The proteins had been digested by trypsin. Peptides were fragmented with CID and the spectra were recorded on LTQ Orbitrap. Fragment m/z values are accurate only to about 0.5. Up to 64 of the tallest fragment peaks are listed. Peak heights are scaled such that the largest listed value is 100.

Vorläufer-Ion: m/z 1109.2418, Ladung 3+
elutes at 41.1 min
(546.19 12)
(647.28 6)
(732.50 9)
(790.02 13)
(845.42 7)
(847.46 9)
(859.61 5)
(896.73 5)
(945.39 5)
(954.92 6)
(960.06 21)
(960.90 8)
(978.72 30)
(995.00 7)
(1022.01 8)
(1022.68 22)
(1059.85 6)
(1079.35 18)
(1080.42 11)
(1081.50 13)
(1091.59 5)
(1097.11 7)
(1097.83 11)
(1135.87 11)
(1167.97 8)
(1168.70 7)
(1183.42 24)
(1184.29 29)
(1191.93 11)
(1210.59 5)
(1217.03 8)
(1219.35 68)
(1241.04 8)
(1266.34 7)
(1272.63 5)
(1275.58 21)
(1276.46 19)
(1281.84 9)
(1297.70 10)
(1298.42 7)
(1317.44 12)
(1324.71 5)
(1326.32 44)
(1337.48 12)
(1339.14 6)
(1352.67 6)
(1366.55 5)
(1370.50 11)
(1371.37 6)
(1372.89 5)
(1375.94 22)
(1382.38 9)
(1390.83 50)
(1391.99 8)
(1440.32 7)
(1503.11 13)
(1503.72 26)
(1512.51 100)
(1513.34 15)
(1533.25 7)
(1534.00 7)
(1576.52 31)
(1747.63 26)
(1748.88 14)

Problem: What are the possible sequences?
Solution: FLGEEVTLAHASDYVDKLAGQHVIADQDKR
How sure: secure, 99%
Also possible: none found

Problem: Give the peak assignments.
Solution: 1512.51 b28++, 1219.35 y22++, 1390.83 b26++, 1326.32 y24++, 1576.52 b29++, 978.72 y17++, 1747.63 b16, 1183.42 y21++, 1375.94 y25++, 1022.68 y28+++, 1275.58 y23++, 1079.35 y19++ or b10-H2O, 790.02 y14++, 1503.11 b28-H2O++, 1081.50 y9, 546.19 y4, 1337.48 y12, 1370.50 b13, 1191.93 b22++, 1297.70 b24++, 847.46 y15++, 1241.04 b23++, 845.42 y7, 1533.25 y28++, 1168.70 b11, 1440.32 y26++, 995.00 b18++, 1371.37 b13 isotope, 896.73 y16++, 1366.55 y25-H2O++

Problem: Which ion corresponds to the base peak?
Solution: Assignment for m/z 1512.51: b28++, i.e. the first 28 residues (FLGEEVTLAHASDYVDKLAGQHVIADQD), charge 2+.

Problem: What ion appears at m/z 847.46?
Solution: The peak at m/z 847.46 is assigned to y15++, which represents the last 15 residues (DKLAGQHVIADQDKR), charge 2+.

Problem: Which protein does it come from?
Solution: Glycine--tRNA ligase beta subunit (glyS, A0A2T5IKB5), residues 189 to 218.

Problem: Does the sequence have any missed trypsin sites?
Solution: Number missed: 2, directly after K17 and K29.